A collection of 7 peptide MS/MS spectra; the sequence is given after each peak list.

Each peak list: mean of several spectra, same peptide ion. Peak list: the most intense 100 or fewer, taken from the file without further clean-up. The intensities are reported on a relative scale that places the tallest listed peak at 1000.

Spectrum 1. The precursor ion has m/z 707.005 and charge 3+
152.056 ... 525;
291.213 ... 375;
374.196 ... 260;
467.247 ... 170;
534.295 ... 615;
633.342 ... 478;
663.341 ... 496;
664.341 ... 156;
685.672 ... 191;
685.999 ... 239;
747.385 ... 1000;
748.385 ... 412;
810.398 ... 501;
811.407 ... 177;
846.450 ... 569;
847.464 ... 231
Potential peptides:
1. [iTRAQ4plex]-FNLNNVSNDM[Oxidation]FENEK[iTRAQ4plex]	very high, 99%
Modifications: an iTRAQ 4-plex tag on the N-terminus, oxidation on M10 and an iTRAQ 4-plex tag on K15
Fragment annotation:
| m/z | ion |
|---|---|
| 747.385 | b5 |
| 534.295 | y3 |
| 846.450 | b6 |
| 810.398 | y5 |
| 663.341 | y4 |
| 633.342 | b4 |
| 748.385 | b5+i |
| 291.213 | y1 |
| 685.999 | parent-CH4SO(3+)+i |
| 847.464 | b6+i |
| 685.672 | parent-CH4SO(3+) |
| 811.407 | y5+i |
| 664.341 | y4+i |

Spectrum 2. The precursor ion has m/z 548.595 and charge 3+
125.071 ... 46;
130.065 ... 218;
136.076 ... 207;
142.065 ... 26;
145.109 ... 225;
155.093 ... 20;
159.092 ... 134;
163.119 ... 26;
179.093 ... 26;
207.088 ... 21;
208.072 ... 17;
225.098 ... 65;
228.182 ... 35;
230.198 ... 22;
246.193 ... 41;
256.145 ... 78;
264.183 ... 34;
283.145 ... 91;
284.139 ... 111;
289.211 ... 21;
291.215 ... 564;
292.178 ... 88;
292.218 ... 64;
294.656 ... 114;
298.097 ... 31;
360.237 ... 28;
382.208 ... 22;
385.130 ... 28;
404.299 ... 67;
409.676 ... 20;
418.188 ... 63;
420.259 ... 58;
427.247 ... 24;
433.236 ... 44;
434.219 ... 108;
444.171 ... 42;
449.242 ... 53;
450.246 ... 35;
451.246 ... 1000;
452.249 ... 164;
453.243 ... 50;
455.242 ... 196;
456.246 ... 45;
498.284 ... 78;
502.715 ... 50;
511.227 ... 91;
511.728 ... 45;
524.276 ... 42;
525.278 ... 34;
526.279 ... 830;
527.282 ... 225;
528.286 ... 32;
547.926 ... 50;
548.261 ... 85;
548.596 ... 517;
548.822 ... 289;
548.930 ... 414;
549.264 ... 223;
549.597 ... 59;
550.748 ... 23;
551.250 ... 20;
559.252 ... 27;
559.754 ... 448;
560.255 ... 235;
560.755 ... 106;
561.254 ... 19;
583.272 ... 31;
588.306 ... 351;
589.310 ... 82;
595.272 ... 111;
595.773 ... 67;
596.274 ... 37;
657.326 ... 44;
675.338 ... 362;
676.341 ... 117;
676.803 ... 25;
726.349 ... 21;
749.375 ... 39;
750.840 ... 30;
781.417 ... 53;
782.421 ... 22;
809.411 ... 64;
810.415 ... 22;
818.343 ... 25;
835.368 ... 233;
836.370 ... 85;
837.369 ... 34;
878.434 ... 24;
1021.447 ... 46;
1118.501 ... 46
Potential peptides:
1. [iTRAQ4plex]-FYAPWC[Carbamidomethyl]SHC[Carbamidomethyl]K[iTRAQ4plex]	very high, 99%
Modifications: an iTRAQ 4-plex tag on the N-terminus, carbamidomethylation on C6, carbamidomethylation on C9 and an iTRAQ 4-plex tag on K10
Fragment annotation:
| m/z | ion |
|---|---|
| 451.246 | y2 |
| 526.279 | b3 |
| 291.215 | y1 |
| 548.596 | parent(3+) |
| 559.754 | y7(2+) |
| 548.930 | parent(3+)+i |
| 675.338 | y4 |
| 588.306 | y3 |
| 560.255 | y7(2+)+i |
| 835.368 | y5 |
| 145.109 | intact tag |
| 527.282 | b3+i |
| 549.264 | parent(3+)+2i |
| 136.076 | immonium Y |
| 455.242 | b2 |
| 452.249 | y2+i |
| 159.092 | immonium W |
| 676.341 | y4+i |
| 294.656 | y3(2+) |
| 595.272 | y8(2+) |
| 284.139 | internal-PW |
| 434.219 | y2-NH3 |
| 560.755 | y7(2+)+2i |
| 511.227 | y6(2+) |
| 292.178 | b1 |
| 836.370 | y5+i |
| 589.310 | y3+i |
| 498.284 | a3 |
| 256.145 | internal-PW-CO |
| 595.773 | y8(2+)+i |
| 225.098 | internal-SH |
| 292.218 | y1+i |
| 809.411 | b5 |
| 418.188 | y5(2+) |
| 549.597 | parent(3+)+3i |
| 781.417 | a5 |
| 502.715 | y6-NH3(2+) |
| 1021.447 | y6 |
| 1118.501 | y7 |
| 511.728 | y6(2+)+i |
| 456.246 | b2+i |
| 433.236 | y2-H2O |
| 657.326 | y4-H2O |
| 444.171 | internal-PWC[Carbamidomethyl] |
| 596.274 | y8(2+)+2i |
| 264.183 | a1 |
| 837.369 | y5+2i |
| 528.286 | b3+2i |
| 298.097 | internal-HC[Carbamidomethyl] |
| 385.130 | internal-C[Carbamidomethyl]SH |
| 676.803 | y9(2+) |
| 818.343 | y5-NH3 |
| 427.247 | a2 |
| 550.748 | y7-H2O(2+) |
| 810.415 | b5+i |
| 782.421 | a5+i |
| 207.088 | internal-SH-H2O |
| 551.250 | y7-H2O(2+)+i |
| 409.676 | y5-NH3(2+) |
| 561.254 | y7(2+)+3i |

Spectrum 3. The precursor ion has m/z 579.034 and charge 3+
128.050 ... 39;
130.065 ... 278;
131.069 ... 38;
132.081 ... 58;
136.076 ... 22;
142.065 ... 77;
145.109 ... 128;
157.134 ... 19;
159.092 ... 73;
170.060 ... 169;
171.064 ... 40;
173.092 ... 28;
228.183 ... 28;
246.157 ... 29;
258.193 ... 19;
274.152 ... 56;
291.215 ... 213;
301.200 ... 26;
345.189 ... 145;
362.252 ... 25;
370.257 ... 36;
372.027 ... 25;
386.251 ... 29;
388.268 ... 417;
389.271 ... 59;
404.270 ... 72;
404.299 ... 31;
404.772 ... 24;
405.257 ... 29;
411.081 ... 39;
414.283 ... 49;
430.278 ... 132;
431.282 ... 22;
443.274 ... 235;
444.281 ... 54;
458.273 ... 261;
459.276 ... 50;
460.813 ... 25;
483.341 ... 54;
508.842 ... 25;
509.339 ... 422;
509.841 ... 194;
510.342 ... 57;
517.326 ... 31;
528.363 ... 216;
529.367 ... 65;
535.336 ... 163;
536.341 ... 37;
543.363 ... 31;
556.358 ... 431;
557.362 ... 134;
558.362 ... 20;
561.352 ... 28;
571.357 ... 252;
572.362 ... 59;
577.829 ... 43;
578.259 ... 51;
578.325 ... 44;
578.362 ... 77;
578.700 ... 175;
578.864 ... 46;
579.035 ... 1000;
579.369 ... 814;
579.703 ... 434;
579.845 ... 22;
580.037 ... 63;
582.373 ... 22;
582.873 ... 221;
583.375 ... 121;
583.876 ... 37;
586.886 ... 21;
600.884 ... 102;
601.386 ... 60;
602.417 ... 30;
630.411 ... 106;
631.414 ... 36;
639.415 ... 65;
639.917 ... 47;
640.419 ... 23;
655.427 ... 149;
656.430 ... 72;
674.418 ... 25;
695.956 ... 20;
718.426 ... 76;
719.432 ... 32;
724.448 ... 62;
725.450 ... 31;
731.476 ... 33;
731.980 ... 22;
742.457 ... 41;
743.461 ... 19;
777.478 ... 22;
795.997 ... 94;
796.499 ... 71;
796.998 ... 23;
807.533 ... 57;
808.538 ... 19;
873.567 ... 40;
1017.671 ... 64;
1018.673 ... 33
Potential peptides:
1. [iTRAQ4plex]-EAIIFPLK[iTRAQ4plex]FPK[iTRAQ4plex]	very high, 99%
Modifications: an iTRAQ 4-plex tag on the N-terminus, an iTRAQ 4-plex tag on K8 and an iTRAQ 4-plex tag on K11
Fragment annotation:
| m/z | ion |
|---|---|
| 579.035 | parent(3+) |
| 579.369 | parent(3+)+i |
| 579.703 | parent(3+)+2i |
| 509.339 | y6(2+) |
| 388.268 | y2 |
| 458.273 | b3 |
| 571.357 | b4 |
| 582.873 | y7(2+) |
| 291.215 | y1 |
| 509.841 | y6(2+)+i |
| 535.336 | y3 |
| 345.189 | b2 |
| 430.278 | a3 |
| 145.109 | intact tag |
| 583.375 | y7(2+)+i |
| 630.411 | internal-FPLK[iTRAQ4plex] |
| 600.884 | b8(2+) |
| 718.426 | b5 |
| 404.270 | y4(2+) |
| 639.415 | y8(2+) |
| 1017.671 | y6 |
| 580.037 | parent(3+)+3i |
| 601.386 | b8(2+)+i |
| 572.362 | b4+i |
| 389.271 | y2+i |
| 510.342 | y6(2+)+2i |
| 807.533 | y4 |
| 274.152 | b1 |
| 483.341 | internal-PLK[iTRAQ4plex] |
| 459.276 | b3+i |
| 639.917 | y8(2+)+i |
| 583.876 | y7(2+)+2i |
| 536.341 | y3+i |
| 631.414 | internal-FPLK[iTRAQ4plex]+i |
| 370.257 | y2-H2O |
| 1018.673 | y6+i |
| 731.476 | y10(2+) |
| 719.432 | b5+i |
| 517.326 | y3-H2O |
| 543.363 | a4 |
| 246.157 | a1 |
| 460.813 | y5(2+) |
| 674.418 | b9(2+) |
| 404.772 | y4(2+)+i |
| 640.419 | y8(2+)+2i |
| 731.980 | y10(2+)+i |
| 431.282 | a3+i |
| 695.956 | y9(2+) |
| 808.538 | y4+i |

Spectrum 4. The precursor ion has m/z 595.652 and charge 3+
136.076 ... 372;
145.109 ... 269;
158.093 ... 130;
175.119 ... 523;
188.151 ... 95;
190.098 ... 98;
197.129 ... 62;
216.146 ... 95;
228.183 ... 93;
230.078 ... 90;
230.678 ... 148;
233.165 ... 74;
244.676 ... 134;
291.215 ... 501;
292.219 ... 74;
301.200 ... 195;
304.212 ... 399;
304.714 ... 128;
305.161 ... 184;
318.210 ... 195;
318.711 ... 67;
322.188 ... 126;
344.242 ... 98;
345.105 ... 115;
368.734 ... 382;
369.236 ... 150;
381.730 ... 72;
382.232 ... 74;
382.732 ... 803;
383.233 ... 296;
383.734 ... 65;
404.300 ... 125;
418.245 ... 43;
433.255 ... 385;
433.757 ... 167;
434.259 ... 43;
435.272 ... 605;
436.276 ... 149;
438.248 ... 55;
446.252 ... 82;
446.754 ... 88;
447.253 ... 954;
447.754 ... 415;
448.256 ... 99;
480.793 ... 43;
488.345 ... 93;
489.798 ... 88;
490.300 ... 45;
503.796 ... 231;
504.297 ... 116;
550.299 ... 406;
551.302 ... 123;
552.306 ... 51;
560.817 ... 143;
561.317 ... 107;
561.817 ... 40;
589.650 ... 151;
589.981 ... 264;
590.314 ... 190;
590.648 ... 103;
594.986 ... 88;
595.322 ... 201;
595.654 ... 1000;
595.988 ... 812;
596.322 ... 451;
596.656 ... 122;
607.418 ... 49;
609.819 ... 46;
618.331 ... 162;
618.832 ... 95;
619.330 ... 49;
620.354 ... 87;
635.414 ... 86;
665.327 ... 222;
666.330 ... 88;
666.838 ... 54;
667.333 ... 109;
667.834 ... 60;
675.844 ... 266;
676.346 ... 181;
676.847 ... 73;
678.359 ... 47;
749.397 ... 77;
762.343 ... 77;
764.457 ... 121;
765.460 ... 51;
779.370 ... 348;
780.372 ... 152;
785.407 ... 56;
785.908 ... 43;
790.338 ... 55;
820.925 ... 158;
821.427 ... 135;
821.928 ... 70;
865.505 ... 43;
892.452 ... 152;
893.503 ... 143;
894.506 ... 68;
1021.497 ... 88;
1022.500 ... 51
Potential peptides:
1. [iTRAQ4plex]-AK[iTRAQ4plex]FEELNDDLFR	very high, 99%
Modifications: an iTRAQ 4-plex tag on the N-terminus and an iTRAQ 4-plex tag on K2
Fragment annotation:
| m/z | ion |
|---|---|
| 595.654 | parent(3+) |
| 447.253 | b5(2+) |
| 595.988 | parent(3+)+i |
| 382.732 | b4(2+) |
| 435.272 | y3 |
| 175.119 | y1 |
| 596.322 | parent(3+)+2i |
| 447.754 | b5(2+)+i |
| 550.299 | y4 |
| 779.370 | y6 |
| 383.233 | b4(2+)+i |
| 145.109 | intact tag |
| 675.844 | b9(2+) |
| 589.981 | parent-NH3(3+) |
| 503.796 | b6(2+) |
| 665.327 | y5 |
| 318.210 | b3(2+) |
| 590.314 | parent-NH3(3+)+i |
| 305.161 | y2-NH3 |
| 676.346 | b9(2+)+i |
| 618.331 | b8(2+) |
| 892.452 | y7 |
| 780.372 | y6+i |
| 589.650 | parent-H2O(3+) |
| 436.276 | y3+i |
| 560.817 | b7(2+) |
| 893.503 | b5 |
| 244.676 | b2(2+) |
| 158.093 | y1-NH3 |
| 322.188 | y2 |
| 551.302 | y4+i |
| 596.656 | parent(3+)+3i |
| 764.457 | b4 |
| 504.297 | b6(2+)+i |
| 345.105 | internal-NDD |
| 667.333 | b9-NH3(2+) |
| 561.317 | b7(2+)+i |
| 590.648 | parent-NH3(3+)+2i |
| 448.256 | b5(2+)+2i |
| 188.151 | a1 |
| 618.832 | b8(2+)+i |
| 216.146 | b1 |
| 488.345 | b2 |
| 230.078 | internal-ND |
| 1021.497 | y8 |
| 666.330 | y5+i |
| 635.414 | b3 |
| 762.343 | y6-NH3 |
| 676.847 | b9(2+)+2i |
| 894.506 | b5+i |
| 318.711 | b3(2+)+i |
| 383.734 | b4(2+)+2i |
| 667.834 | b9-NH3(2+)+i |
| 785.407 | y11(2+) |
| 438.248 | b5-H2O(2+) |
| 552.306 | y4+2i |
| 765.460 | b4+i |
| 1022.500 | y8+i |
| 619.330 | b8(2+)+2i |
| 607.418 | a3 |
| 678.359 | internal-K[iTRAQ4plex]FEE |
| 609.819 | b8-NH3(2+) |
| 785.908 | y11(2+)+i |
| 865.505 | a5 |
| 418.245 | y3-NH3 |
| 561.817 | b7(2+)+2i |

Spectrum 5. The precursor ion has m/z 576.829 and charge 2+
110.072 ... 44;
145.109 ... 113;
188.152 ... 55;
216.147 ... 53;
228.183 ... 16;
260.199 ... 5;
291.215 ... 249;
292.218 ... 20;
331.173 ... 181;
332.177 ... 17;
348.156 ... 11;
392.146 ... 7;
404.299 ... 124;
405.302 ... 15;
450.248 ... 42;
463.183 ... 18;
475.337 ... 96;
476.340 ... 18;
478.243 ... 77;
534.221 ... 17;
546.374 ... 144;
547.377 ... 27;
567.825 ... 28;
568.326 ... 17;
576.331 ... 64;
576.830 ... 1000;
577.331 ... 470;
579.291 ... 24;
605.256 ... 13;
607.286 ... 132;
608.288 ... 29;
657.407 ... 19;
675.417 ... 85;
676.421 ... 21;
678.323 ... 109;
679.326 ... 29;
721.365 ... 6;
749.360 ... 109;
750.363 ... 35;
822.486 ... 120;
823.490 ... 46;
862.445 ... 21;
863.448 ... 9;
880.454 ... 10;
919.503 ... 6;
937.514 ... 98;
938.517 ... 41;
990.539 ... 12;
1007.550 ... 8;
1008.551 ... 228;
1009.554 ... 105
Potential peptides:
1. [iTRAQ4plex]-ADFEAALK[iTRAQ4plex]	very high, 99%
Modifications: an iTRAQ 4-plex tag on the N-terminus and an iTRAQ 4-plex tag on K8
Fragment annotation:
| m/z | ion |
|---|---|
| 576.830 | parent(2+) |
| 577.331 | parent(2+)+i |
| 291.215 | y1 |
| 331.173 | b2 |
| 546.374 | y4 |
| 607.286 | b4 |
| 404.299 | y2 |
| 822.486 | y6 |
| 145.109 | intact tag |
| 678.323 | b5 |
| 749.360 | b6 |
| 937.514 | y7 |
| 475.337 | y3 |
| 675.417 | y5 |
| 478.243 | b3 |
| 188.152 | a1 |
| 216.147 | b1 |
| 823.490 | y6+i |
| 450.248 | a3 |
| 938.517 | y7+i |
| 750.363 | b6+i |
| 608.288 | b4+i |
| 679.326 | b5+i |
| 567.825 | parent-H2O(2+) |
| 547.377 | y4+i |
| 579.291 | a4 |
| 862.445 | b7 |
| 676.421 | y5+i |
| 292.218 | y1+i |
| 657.407 | y5-H2O |
| 463.183 | internal-DFEA |
| 476.340 | y3+i |
| 332.177 | b2+i |
| 568.326 | parent-H2O(2+)+i |
| 405.302 | y2+i |
| 348.156 | internal-FEA |
| 863.448 | b7+i |
| 392.146 | internal-DFE |
| 919.503 | y7-H2O |
| 721.365 | a6 |

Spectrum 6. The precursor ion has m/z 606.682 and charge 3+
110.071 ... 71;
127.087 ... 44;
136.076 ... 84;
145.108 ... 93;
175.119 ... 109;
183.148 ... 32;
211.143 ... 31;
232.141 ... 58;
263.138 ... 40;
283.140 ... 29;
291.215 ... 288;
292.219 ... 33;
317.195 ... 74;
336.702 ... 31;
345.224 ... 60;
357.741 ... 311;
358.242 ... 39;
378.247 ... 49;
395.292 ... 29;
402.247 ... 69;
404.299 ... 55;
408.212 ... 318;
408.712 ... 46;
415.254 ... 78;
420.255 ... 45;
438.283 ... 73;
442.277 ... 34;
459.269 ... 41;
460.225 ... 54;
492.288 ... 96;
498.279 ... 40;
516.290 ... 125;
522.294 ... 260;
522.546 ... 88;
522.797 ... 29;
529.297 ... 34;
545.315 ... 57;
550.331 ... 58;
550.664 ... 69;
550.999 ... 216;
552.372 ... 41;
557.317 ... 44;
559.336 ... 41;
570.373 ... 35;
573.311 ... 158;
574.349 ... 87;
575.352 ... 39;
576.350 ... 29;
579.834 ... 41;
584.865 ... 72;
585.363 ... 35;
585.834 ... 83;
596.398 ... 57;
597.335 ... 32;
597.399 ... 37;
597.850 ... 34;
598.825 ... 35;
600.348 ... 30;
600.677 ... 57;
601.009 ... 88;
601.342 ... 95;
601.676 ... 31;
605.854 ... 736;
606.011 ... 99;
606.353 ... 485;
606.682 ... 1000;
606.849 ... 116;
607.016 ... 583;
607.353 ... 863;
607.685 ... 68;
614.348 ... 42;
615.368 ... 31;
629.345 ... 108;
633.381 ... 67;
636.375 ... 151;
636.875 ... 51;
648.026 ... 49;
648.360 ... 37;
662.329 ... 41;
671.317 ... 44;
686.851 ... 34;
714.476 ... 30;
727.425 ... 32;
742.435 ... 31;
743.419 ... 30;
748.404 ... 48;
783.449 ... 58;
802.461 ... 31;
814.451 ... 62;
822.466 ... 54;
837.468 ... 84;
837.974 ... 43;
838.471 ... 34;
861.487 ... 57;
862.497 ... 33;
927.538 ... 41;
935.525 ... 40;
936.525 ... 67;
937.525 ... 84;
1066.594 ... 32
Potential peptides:
1. [iTRAQ4plex]-AVSNINTLLDK[iTRAQ4plex]ADR	very high, 99%
Modifications: an iTRAQ 4-plex tag on the N-terminus and an iTRAQ 4-plex tag on K11
Fragment annotation:
| m/z | ion |
|---|---|
| 606.682 | parent(3+) |
| 607.353 | parent(3+)+2i |
| 607.016 | parent(3+)+i |
| 516.290 | b4 |
| 175.119 | y1 |
| 601.342 | parent-NH3(3+)+i |
| 145.108 | intact tag |
| 601.009 | parent-NH3(3+) |
| 317.195 | y4(2+) |
| 402.247 | b3 |
| 607.685 | parent(3+)+3i |
| 633.381 | y4 |
| 600.677 | parent-H2O(3+) |
| 861.487 | y6 |
| 822.466 | b13(2+) |
| 748.404 | y5 |
| 498.279 | b4-H2O |
| 862.497 | y6+i |
| 615.368 | y4-H2O |
| 601.676 | parent-NH3(3+)+2i |
| 743.419 | b6 |

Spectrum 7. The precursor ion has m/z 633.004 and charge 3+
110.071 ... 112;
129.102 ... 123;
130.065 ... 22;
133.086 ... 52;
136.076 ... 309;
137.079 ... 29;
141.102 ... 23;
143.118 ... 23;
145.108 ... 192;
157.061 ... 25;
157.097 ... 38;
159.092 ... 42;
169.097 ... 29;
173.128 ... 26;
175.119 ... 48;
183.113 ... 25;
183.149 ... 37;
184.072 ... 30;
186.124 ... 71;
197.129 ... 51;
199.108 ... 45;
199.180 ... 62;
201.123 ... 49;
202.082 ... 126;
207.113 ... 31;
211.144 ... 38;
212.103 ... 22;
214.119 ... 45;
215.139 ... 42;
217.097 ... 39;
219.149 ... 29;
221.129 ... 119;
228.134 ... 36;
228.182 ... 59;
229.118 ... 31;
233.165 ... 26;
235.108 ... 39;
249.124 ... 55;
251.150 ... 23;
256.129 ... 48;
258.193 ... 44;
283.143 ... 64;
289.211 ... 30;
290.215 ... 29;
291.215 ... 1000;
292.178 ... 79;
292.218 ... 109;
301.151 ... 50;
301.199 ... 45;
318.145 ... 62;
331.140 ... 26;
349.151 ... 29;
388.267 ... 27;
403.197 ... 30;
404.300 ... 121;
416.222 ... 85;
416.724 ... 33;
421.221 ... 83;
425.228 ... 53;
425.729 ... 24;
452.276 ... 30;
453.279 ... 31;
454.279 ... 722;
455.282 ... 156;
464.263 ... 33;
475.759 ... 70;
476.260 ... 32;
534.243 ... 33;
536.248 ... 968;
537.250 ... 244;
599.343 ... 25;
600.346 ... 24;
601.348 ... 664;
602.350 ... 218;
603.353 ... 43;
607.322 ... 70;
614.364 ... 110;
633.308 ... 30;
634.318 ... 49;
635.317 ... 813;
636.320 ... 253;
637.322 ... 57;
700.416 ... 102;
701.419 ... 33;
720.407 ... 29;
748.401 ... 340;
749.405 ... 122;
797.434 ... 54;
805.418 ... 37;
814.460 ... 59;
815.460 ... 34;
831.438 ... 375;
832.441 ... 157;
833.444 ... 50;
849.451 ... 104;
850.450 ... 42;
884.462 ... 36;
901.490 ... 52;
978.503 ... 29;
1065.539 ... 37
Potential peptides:
1. [iTRAQ4plex]-FEDVLTFSNVFYK[iTRAQ4plex]	very high, 99%
Modifications: an iTRAQ 4-plex tag on the N-terminus and an iTRAQ 4-plex tag on K13
Fragment annotation:
| m/z | ion |
|---|---|
| 291.215 | y1 |
| 536.248 | b3 |
| 635.317 | b4 |
| 454.279 | y2 |
| 601.348 | y3 |
| 831.438 | b6-H2O |
| 748.401 | b5 |
| 136.076 | immonium Y |
| 636.320 | b4+i |
| 537.250 | b3+i |
| 602.350 | y3+i |
| 145.108 | intact tag |
| 832.441 | b6-H2O+i |
| 455.282 | y2+i |
| 202.082 | internal-SN |
| 749.405 | b5+i |
| 221.129 | internal-TF-CO |
| 292.218 | y1+i |
| 849.451 | b6 |
| 700.416 | y4 |
| 421.221 | b2 |
| 292.178 | b1 |
| 186.124 | internal-NV-CO |
| 607.322 | a4 |
| 283.143 | internal-SNV-H2O |
| 814.460 | y5 |
| 637.322 | b4+2i |
| 249.124 | internal-TF |
| 797.434 | y5-NH3 |
| 901.490 | y6 |
| 197.129 | internal-LT-H2O |
| 833.444 | b6-H2O+2i |
| 301.151 | internal-SNV |
| 214.119 | internal-NV |
| 603.353 | y3+2i |
| 215.139 | internal-LT |
| 850.450 | b6+i |
| 217.097 | internal-FS-H2O |
| 235.108 | internal-FS |
| 1065.539 | b8-H2O |
| 884.462 | y6-NH3 |
| 815.460 | y5+i |
| 701.419 | y4+i |
| 207.113 | internal-FS-CO |
| 184.072 | internal-SN-H2O |
| 349.151 | internal-FSN |
| 720.407 | a5 |
| 978.503 | b7-H2O |
| 137.079 | immonium Y+i |
| 331.140 | internal-FSN-H2O |

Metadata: Taxonomy: Plasmodium falciparum. Ion dissociation was performed by HCD.